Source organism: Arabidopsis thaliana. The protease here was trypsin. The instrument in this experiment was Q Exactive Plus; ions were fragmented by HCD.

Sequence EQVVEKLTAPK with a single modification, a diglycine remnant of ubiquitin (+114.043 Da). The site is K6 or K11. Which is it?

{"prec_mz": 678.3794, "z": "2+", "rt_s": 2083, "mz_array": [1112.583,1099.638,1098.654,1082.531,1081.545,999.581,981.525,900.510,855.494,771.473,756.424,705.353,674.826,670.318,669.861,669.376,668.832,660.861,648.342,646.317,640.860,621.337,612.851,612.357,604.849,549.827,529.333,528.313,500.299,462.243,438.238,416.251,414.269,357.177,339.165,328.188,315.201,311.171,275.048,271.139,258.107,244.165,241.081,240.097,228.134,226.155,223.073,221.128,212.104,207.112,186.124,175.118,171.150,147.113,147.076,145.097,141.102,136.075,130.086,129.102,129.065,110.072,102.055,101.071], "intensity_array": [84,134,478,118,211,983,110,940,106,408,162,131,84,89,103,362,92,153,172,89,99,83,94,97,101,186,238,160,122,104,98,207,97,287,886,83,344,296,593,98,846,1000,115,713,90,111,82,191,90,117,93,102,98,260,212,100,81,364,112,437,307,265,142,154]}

With the modification at K6, the peptide reads EQVVEK[+114.0429]LTAPK. Ion evidence (y1 at 147.113, y2 at 244.165 and y3 at 315.201) fits K6, not K11.

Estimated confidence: very strong
Marked peaks: [(147.113, "y1"), (244.165, "y2"), (315.201, "y3"), (416.251, "y4"), (529.333, "y5"), (771.473, "y6"), (900.510, "y7"), (999.581, "y8"), (500.299, "y8++"), (1098.654, "y9"), (549.827, "y9++"), (258.107, "b2"), (357.177, "b3"), (1112.583, "b9"), (129.102, "y1-H2O"), (130.086, "y1-NH3"), (226.155, "y2-H2O"), (604.849, "y10-H2O++"), (240.097, "b2-H2O"), (241.081, "b2-NH3"), (339.165, "b3-H2O"), (438.238, "b4-H2O"), (462.243, "b7-NH3++"), (102.055, "a1"), (669.376, "precursor-H2O++"), (669.861, "precursor-NH3++"), (228.134, "int QV"), (328.188, "int VVE"), (528.313, "int K[+114.0429]LTA"), (101.071, "immonium Q")]